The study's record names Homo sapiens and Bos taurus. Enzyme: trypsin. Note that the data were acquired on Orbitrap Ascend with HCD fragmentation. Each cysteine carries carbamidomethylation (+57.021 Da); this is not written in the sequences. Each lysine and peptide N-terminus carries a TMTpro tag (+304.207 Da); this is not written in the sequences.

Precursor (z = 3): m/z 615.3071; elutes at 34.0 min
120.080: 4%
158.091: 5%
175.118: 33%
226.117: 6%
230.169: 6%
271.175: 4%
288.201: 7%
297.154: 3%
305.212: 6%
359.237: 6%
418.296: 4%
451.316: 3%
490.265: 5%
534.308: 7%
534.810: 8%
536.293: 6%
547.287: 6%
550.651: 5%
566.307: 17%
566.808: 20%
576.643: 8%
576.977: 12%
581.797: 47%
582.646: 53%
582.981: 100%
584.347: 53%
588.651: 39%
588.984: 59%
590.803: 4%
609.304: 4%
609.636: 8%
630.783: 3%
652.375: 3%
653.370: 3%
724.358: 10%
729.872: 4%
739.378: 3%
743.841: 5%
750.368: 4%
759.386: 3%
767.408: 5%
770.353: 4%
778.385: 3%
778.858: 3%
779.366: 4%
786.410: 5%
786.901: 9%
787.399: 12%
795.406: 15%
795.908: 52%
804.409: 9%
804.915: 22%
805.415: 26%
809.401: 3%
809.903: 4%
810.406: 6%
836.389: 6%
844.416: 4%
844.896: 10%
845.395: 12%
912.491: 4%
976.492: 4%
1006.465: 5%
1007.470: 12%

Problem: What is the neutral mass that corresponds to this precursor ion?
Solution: 1842.899 Da, calculated as (m/z − 1.00728) × 3.

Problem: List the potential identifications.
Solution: GSSMGVRNS(+79.97)PQALR
ID confidence: 99%

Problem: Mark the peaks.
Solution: prec-H3PO4+++ isotope at 582.981, y5 at 584.347, prec-H3PO4+++ at 582.646, b9-H3PO4++ at 581.797, y1 at 175.118, b6-H2O at 805.415, b5 at 724.358, prec-NH3+++ at 609.636, y2 at 288.201, intact tag at 305.212, b3 at 536.293, y3 at 359.237, b8++ at 547.287, b13-H3PO4++ at 786.410, b7++ at 490.265, y1-NH3 at 158.091, y7-H3PO4 at 767.408, y2-NH3 at 271.175, prec-H2O+++ at 609.304, b12-H3PO4++ at 729.872, b12++ isotope at 779.366, y6-H3PO4 at 653.370, b12++ at 778.858, int(PQA) at 297.154, b9++ at 630.783

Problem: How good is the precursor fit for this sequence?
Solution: m/z (calc) = 615.3105; error = -5.5 ppm.

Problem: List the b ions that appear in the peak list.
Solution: b3, b5, b7, b8, b9 and b12.

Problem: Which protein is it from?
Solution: Serine/threonine-protein kinase TAO1 (TAOK1, Q7L7X3, Homo sapiens), residues 957 to 970 (shared; other genes: 1).